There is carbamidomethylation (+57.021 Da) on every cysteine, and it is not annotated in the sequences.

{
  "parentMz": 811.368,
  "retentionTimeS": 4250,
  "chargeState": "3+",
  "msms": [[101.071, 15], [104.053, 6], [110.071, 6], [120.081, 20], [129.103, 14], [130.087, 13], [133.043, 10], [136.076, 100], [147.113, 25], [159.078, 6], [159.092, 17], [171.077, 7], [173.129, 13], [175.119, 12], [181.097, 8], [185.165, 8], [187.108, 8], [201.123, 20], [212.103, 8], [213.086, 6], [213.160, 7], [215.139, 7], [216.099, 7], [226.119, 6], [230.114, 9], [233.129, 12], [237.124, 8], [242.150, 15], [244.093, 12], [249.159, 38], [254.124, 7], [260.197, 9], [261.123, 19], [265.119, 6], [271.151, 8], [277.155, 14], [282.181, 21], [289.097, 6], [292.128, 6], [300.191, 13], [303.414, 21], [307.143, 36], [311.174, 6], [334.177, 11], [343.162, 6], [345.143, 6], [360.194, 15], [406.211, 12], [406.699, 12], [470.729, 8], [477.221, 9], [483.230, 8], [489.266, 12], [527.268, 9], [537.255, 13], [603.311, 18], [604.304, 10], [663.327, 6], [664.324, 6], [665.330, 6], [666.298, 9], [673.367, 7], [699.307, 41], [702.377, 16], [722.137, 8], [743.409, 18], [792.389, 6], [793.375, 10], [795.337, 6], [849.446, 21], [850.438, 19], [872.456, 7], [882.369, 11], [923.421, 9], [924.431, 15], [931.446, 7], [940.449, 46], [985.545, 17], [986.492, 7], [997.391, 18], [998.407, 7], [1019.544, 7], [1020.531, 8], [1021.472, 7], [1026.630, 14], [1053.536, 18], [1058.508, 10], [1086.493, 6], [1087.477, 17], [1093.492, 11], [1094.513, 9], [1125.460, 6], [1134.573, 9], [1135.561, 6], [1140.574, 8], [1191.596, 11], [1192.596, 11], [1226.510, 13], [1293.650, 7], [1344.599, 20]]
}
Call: LSVLCQDNYLTQDSEEMVCK (prob. 99%)
Chemical formula: C100H162N26O38S3; Calculated monoisotopic mass: 2431.0705 Da; Intensity explained: 30%; Source protein: Complement factor H (Cfh, P06909); Position in protein: 832-851; Stretches of unproven order: L1-S2, L4-Y9
Fragment ions: y1 +K 147.113, y2 +C 307.143, y3 +V 406.211, y4 +M 537.255, y5 +E 666.298, y6 +E 795.337, y7 +S 882.369, y8 +D 997.391, y9 +Q 1125.460, y10 +T 1226.510, b2 +LS 201.123, b3 +V 300.191, b9 1093.492, y1-H2O 129.103, y1-NH3 130.087, b3-H2O 282.181, a2 173.129, int(TQD) 345.143, imm(Q) 101.071, imm(M) 104.053, imm(C(cam)) 133.043, imm(Y) 136.076

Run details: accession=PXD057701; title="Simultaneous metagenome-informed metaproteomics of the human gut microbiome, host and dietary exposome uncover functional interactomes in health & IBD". Species listed for the study: Homo sapiens and Mus musculus. Enzyme: trypsin. The experiment used HCD for fragmentation.